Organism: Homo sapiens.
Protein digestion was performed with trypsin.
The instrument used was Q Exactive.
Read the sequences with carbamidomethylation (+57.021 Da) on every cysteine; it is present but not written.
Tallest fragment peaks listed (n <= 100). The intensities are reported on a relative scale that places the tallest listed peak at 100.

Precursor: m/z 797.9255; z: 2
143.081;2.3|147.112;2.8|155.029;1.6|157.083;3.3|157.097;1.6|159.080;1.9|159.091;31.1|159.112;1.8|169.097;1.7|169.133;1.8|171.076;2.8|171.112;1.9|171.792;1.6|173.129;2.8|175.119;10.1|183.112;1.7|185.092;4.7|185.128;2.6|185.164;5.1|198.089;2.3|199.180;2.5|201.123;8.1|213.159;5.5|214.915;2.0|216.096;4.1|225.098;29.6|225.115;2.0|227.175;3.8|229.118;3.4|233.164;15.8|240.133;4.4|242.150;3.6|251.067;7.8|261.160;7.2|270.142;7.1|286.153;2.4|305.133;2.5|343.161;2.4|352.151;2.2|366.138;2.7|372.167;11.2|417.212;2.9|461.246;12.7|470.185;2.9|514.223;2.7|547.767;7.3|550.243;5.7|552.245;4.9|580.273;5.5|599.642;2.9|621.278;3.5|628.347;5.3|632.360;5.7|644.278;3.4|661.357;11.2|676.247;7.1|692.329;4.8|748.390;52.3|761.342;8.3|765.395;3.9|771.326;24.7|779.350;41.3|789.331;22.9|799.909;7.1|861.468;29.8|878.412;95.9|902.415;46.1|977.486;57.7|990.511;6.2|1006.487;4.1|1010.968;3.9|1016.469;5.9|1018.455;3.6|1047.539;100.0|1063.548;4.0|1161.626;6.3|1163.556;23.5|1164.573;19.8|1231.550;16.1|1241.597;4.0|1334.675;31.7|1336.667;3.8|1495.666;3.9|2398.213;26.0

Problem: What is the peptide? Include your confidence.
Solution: LFSSLGELSSISAQR 99%

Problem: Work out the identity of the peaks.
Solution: y10 at 1047.539; y7 at 748.390; y13 at 1334.675; y8 at 861.468; a2 at 233.164; y4 at 461.246; y6 at 661.357; y1 at 175.119; b2 at 261.160; y9 at 990.511; b4-H2O at 417.212; y2-NH3 at 286.153

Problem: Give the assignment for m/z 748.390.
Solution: The identity of the m/z 748.390 peak is y7: the last 7 residues (SSISAQR), charge 1+.

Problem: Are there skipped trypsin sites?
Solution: None present.

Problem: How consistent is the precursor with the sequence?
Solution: Theoretical m/z = 797.9254, thus error = +0.1 ppm.

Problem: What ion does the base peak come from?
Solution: The ion at m/z 1047.539 is y10, corresponding to the last 10 residues (GELSSISAQR), charge 1+.